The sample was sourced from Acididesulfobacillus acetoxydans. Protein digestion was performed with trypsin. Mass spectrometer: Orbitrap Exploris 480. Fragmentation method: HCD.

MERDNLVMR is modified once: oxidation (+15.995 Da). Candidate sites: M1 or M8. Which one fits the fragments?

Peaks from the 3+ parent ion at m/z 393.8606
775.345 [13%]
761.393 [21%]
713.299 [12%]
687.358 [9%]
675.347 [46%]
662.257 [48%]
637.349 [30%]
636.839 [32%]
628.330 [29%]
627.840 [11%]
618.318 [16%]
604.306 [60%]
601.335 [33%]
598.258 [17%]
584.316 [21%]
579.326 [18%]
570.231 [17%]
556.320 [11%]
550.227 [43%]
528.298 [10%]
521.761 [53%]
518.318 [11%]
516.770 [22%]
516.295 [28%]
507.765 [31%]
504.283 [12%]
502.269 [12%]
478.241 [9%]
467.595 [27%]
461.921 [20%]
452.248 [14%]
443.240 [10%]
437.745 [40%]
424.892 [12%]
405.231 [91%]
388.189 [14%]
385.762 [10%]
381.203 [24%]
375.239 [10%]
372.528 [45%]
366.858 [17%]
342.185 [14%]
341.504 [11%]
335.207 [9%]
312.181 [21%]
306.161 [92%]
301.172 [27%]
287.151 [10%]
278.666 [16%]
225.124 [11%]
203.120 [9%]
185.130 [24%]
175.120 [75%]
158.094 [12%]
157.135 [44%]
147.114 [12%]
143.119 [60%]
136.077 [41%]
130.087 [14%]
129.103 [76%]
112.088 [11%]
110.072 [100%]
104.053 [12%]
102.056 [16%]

The peptide is M(ox)ERDNLVMR; the site is M1. y2 at 306.161, y3 at 405.231 and b5 at 662.257 can be explained by M1 but not by M8.

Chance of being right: 0.99
Matched peaks:
* 306.161 = y2
* 405.231 = y3
* 175.120 = y1
* 662.257 = b5
* 372.528 = prec-CH4SO+++
* 507.765 = y8-H2O++
* 516.770 = y8++
* 598.258 = b5-CH4SO
* 102.056 = imm E
* 452.248 = y7++
* 388.189 = prec-NH3+++
* 775.345 = b6
* 104.053 = imm M
* 158.094 = y1-NH3
* 112.088 = imm R-NH3
* 518.318 = y4
* 443.240 = y7-H2O++
* 203.120 = y3++